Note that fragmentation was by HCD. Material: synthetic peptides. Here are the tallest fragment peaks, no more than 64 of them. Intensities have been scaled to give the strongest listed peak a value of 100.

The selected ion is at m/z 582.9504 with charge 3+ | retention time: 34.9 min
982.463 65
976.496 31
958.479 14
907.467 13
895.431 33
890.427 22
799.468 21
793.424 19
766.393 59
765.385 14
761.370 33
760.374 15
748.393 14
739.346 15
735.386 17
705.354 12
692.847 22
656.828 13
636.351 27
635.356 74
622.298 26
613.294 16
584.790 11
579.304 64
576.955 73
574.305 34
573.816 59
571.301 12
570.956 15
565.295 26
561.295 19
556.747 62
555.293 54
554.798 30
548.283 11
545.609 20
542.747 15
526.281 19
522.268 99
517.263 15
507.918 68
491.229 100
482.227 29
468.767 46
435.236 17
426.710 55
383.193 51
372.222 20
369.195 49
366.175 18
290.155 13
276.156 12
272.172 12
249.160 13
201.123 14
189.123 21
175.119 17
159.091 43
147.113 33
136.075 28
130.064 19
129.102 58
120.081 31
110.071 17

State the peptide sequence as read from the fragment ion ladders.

Precursor (3+) at m/z 582.9504: neutral mass 1745.829 Da.

y series, read from the C-terminus, starting from water plus a proton (19.018):
y1 175.119: +156.101 = R
y2 272.172: +97.053 = P
y3 435.236: +163.064 = Y
y4 522.268: +87.032 = S
y5 635.356: +113.088 = L/I
y6 766.393: +131.037 = M
y7 895.431: +129.038 = E
y8 982.463: +87.032 = S
Between the last y ion and the whole peptide (MH+): 764.37 = residues not identified by this step

Series: b; read from: N-terminus; start: a proton (1.007):
b? 579.304: +578.297 = residues not identified by this step
b? 765.385: +186.081 = W

These singly charged ions give only part of the sequence: [578.297 Da]WSEMLSYPR. Mass does not tell L from I, so L stands for either.

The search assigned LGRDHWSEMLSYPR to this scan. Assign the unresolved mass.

Gap 578.297 -> LGRDH (578.292)
Calculated mass 1745.831 Da; observed 1745.829 Da.

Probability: 0.99
Ions assigned: [(175.119, "y1"), (272.172, "y2"), (435.236, "y3"), (522.268, "y4"), (635.356, "y5"), (766.393, "y6"), (895.431, "y7"), (982.463, "y8"), (579.304, "b5"), (290.155, "b5 2+"), (765.385, "b6"), (383.193, "b6 2+"), (426.710, "b7 2+"), (491.229, "b8 2+"), (556.747, "b9 2+"), (613.294, "b10 2+"), (748.393, "y6-H2O"), (561.295, "b5-H2O"), (482.227, "b8-H2O 2+"), (576.955, "precursor-H2O 3+"), (201.123, "int LS"), (110.071, "imm(H)"), (136.075, "imm(Y)"), (159.091, "imm(W)")]